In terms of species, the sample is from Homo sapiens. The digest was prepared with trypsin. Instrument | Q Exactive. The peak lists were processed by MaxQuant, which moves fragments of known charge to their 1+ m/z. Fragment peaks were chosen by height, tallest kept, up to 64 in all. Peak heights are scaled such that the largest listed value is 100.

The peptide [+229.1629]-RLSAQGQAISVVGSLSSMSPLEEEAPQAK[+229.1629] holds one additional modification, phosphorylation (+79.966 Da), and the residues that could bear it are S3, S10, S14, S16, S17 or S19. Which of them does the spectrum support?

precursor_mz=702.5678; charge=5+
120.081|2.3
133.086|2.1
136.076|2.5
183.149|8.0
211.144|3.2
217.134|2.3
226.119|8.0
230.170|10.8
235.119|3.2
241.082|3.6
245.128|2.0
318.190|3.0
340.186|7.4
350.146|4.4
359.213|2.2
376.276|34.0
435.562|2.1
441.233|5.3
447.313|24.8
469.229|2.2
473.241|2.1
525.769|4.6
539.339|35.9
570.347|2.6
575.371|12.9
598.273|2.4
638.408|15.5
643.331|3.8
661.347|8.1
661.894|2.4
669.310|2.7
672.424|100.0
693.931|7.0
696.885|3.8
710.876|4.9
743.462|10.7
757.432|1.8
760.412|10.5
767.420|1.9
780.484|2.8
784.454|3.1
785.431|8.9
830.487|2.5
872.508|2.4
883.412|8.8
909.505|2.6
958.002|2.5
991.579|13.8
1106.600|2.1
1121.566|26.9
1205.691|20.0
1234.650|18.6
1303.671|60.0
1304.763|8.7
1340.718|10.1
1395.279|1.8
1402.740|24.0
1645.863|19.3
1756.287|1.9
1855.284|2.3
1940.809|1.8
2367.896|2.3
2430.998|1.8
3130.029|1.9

Fits S3, not S10: b7^2+ at 525.769, b8 at 1121.566 and b9 at 1234.650. Ion(s) b12^2+ at 760.412, b8 at 1121.566 and b9 at 1234.650: match for S3, no match for S14. b12^2+ at 760.412, b8 at 1121.566 and b9 at 1234.650: consistent with S3, not with S16. S3 is the site: [+229.1629]-RLS[+79.9663]AQGQAISVVGSLSSMSPLEEEAPQAK[+229.1629].

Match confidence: 0.99
Peak assignments: 183.149: int(PL-28), 211.144: int(PL), 226.119: int(PQ), 230.170: intact tag, 340.186: int(PLE), 376.276: y1, 447.313: y2, 469.229: int(PLEE), 525.769: b7^2+, 575.371: y3, 598.273: int(PLEEE), 661.347: b10^2+, 661.894: b11-98^2+, 669.310: int(PLEEEA), 672.424: y4, 710.876: b11^2+, 743.462: y5, 760.412: b12^2+, 872.508: y6, 1121.566: b8, 1234.650: b9, 1303.671: b10-18, 1340.718: y10, 1402.740: b11-18